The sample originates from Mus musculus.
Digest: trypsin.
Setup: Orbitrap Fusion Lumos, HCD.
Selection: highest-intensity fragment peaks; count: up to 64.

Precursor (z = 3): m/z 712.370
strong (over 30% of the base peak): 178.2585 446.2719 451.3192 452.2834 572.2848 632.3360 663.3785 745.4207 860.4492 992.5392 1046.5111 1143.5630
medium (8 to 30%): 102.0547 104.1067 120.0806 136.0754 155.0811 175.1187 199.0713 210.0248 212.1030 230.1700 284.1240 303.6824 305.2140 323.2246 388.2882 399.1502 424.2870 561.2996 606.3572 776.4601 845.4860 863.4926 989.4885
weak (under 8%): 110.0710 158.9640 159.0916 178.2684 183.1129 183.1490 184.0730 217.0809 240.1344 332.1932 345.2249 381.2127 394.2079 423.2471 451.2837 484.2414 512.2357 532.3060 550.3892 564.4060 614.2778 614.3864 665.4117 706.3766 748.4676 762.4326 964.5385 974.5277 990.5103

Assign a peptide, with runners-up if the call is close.
1) [TMTpro]-FPGGLSEPGEDIADTAVR (firm, 99%)

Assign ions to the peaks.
[(102.0547, "imm. E"), (120.0806, "imm. F"), (155.0811, "int PG"), (175.1187, "y_1"), (199.0713, "int SE-H2O"), (212.1030, "int PGG"), (217.0809, "int SE"), (284.1240, "int EPG"), (305.2140, "tag ion"), (345.2249, "y_3"), (399.1502, "int PGED"), (424.2870, "a_1"), (446.2719, "y_4"), (452.2834, "b_1"), (512.2357, "int PGEDI"), (561.2996, "y_5"), (572.2848, "y_11(2+)"), (606.3572, "b_3"), (632.3360, "y_6"), (663.3785, "b_4"), (745.4207, "y_7"), (748.4676, "a_5"), (776.4601, "b_5"), (845.4860, "b_6-H2O"), (860.4492, "y_8"), (863.4926, "b_6"), (964.5385, "a_7"), (974.5277, "b_7-H2O"), (989.4885, "y_9"), (992.5392, "b_7"), (1046.5111, "y_10"), (1143.5630, "y_11")]

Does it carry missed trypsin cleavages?
Missed sites: 0.

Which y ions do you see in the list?
y1, y3, y4, y5, y6, y7, y8, y9, y10 and y11.

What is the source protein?
Nucleoside diphosphate-linked moiety X motif 6 (Nudt6, Q8CH40), residues 170 to 187.

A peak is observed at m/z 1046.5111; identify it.
At m/z 1046.5111 the ion is y_10, which denotes the last 10 residues (GEDIADTAVR), charge 1+.